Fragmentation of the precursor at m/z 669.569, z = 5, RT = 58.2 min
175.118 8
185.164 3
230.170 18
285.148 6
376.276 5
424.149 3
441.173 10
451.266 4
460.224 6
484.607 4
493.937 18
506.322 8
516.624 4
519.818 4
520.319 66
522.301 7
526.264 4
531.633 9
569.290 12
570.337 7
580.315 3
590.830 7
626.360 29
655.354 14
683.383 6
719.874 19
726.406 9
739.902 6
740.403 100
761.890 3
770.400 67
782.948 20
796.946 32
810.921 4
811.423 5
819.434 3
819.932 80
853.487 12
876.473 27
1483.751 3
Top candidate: [TMT6plex]-SHDLK[TMT6plex]PN[Deamidated]GGNILVTEENK[TMT6plex]EEYIR
Posterior probability: 98%
Elemental formula: C138[13C]12H242N35[15N]3O47 | Explained intensity: 85% | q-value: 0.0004
Marked peaks: {"y1": 175.118, "cleaved tag": 230.170, "b3(2+)": 285.148, "int(PN[Deamidated]GGN)": 441.173, "y3": 451.266, "b10(3+)": 493.937, "b5(2+)": 520.319, "b11(3+)": 531.633, "b3": 569.290, "y4": 580.315, "y7(2+)": 590.830, "b7(2+)": 626.360, "y8(2+)": 655.354, "b9(2+)": 683.383, "y9(2+)": 719.874, "b10(2+)": 740.403, "y10-17(2+)": 761.890, "y10(2+)": 770.400, "b11(2+)": 796.946, "y11-18(2+)": 810.921, "y11-17(2+)": 811.423, "y11(2+)": 819.932, "b12(2+)": 853.487, "y12(2+)": 876.473}

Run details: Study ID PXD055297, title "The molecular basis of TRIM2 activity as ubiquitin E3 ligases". The study covers Homo sapiens and Mus musculus. Recorded for this sample: method: TMT isobaric labelling, high pH reversed-phase fractionation, nanoLC-MS/MS DDA; fraction: fraction 11. The sample was digested using trypsin. For these spectra the fragmentation method was HCD.